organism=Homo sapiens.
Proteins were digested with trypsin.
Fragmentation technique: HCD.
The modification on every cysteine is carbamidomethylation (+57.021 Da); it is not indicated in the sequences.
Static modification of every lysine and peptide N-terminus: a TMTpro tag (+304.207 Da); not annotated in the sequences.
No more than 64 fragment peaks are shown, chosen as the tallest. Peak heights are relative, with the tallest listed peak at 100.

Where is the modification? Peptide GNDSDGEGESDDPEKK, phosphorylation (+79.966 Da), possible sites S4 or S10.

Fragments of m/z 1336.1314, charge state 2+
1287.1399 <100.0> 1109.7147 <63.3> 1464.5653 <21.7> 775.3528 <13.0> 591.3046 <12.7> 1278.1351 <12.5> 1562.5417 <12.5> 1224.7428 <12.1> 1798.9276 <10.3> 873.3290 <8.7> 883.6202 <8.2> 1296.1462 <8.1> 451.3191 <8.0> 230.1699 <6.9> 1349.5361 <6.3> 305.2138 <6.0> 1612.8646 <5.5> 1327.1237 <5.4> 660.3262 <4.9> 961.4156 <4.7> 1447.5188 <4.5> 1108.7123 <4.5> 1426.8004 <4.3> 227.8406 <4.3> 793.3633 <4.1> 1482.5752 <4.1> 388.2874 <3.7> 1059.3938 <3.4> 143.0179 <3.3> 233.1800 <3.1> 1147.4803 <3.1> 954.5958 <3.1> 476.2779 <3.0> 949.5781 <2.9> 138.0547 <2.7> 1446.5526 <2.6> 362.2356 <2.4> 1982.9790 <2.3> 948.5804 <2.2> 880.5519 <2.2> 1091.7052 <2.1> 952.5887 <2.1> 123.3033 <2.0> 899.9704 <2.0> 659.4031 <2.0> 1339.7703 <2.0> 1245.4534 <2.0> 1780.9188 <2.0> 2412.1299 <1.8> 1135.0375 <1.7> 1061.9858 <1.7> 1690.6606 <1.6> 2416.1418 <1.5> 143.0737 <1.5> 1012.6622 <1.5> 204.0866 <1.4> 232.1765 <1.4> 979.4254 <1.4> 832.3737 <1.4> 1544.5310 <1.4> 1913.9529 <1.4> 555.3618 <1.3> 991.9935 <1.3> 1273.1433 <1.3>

The site that agrees with b5 at 873.3290, y9 at 1612.8646 and y11 at 1798.9276 is S4 and not S10. Assigned site S4: GNDS[Phospho]DGEGESDDPEKK.

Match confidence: 0.99
Peak annotations: y1 (451.32), y2 (883.62), y3 (1012.66), y4 (1109.71), y5 (1224.74), y6 (1339.77), y7 (1426.80), y9 (1612.86), y11 (1798.93), y11 2+ (899.97), y12 (1913.95), b1 (362.24), b2 (476.28), b3 (591.30), b5 (873.33), b7 (1059.39), b9 (1245.45), b11 (1447.52), b12 (1562.54), y4-H2O (1091.71), y11-H2O (1780.92), y13-H3PO4 (1982.98), y13-H3PO4 2+ (991.99), b4-H3PO4 (660.33), b5-H3PO4 (775.35), b6-H3PO4 (832.37), b7-H3PO4 (961.42), b9-H3PO4 (1147.48), b11-H3PO4 (1349.54), b12-H3PO4 (1464.57), b12-H2O (1544.53), b14-H3PO4 (1690.66), b15-H3PO4 2+ (1061.99), p-H3PO4 2+ (1287.14), p-H2O 2+ (1327.12), int. PEK (659.40), cleaved tag (305.21)